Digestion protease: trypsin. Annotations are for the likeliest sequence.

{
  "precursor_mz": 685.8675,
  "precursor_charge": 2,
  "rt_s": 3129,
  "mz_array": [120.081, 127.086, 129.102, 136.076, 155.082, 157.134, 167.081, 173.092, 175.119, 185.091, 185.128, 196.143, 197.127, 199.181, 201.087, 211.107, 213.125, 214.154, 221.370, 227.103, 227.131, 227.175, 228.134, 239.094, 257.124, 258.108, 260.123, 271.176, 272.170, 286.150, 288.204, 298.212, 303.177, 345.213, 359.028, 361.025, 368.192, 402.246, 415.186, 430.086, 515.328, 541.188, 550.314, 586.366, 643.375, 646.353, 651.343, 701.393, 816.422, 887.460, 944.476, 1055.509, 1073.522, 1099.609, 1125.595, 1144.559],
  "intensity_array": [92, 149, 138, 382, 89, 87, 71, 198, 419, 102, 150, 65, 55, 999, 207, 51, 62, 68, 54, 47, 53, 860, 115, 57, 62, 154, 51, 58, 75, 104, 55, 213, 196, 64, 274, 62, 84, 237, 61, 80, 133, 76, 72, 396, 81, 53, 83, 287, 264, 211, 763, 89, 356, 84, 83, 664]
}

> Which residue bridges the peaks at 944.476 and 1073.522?
It works out to 129.046, which fits glutamate (E) (residue mass 129.043).

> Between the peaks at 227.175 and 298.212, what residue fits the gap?
A residue mass of 71.037, that of alanine (A), matches the observed gap of 71.037.

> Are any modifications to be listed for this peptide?
No modification to report.

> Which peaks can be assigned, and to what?
175.119 = y1 +R; 303.177 = y2 +Q; 402.246 = y3 +V; 515.328 = y4 +I; 586.366 = y5 +A; 701.393 = y6 +D; 816.422 = y7 +D; 887.460 = y8 +A; 944.476 = y9 +G; 1073.522 = y10 +E; 1144.559 = y11 +A; 227.175 = b2 +LL; 298.212 = b3 +A; 286.150 = y2-NH3; 1055.509 = y10-H2O; 199.181 = a2; 157.134 = LA-CO internal; 173.092 = AE-CO internal; 185.128 = LA internal; 201.087 = AE internal; 228.134 = VQ internal; 258.108 = AEG internal

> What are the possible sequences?
LLAEGADDAIVQR (0.99)

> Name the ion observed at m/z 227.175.
m/z 227.175 corresponds to b2, i.e. the first 2 residues (LL), charge 1+.